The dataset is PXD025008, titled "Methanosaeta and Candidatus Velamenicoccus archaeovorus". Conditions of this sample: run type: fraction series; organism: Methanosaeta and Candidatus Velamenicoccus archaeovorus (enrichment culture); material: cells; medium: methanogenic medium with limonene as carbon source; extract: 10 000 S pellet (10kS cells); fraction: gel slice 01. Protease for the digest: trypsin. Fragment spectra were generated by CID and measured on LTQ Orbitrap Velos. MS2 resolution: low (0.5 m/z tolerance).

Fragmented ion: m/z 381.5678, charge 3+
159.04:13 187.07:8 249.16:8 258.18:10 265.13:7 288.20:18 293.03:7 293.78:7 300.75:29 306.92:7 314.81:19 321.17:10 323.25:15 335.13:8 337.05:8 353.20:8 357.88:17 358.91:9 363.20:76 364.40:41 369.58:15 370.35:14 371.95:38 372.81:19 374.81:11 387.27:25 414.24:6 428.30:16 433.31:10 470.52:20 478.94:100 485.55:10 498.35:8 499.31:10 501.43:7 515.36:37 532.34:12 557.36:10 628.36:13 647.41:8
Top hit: SVKEIAQVIR (0.99)
Monoisotopic mass: 1141.6819 Da
Mass error: -0.3 ppm
Bonds covered: 5 of 9
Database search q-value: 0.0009
Neutral mass: 1141.682 Da
Marked peaks:
ion	m/z
a_2	159.04
b_2	187.07
y_4++	258.18
y_2	288.20
y_5++	293.78
b_6++	314.81
y_3	387.27
b_8++	428.30
y_8++	478.94
y_4-NH3	498.35
y_4	515.36
b_5	557.36
b_6	628.36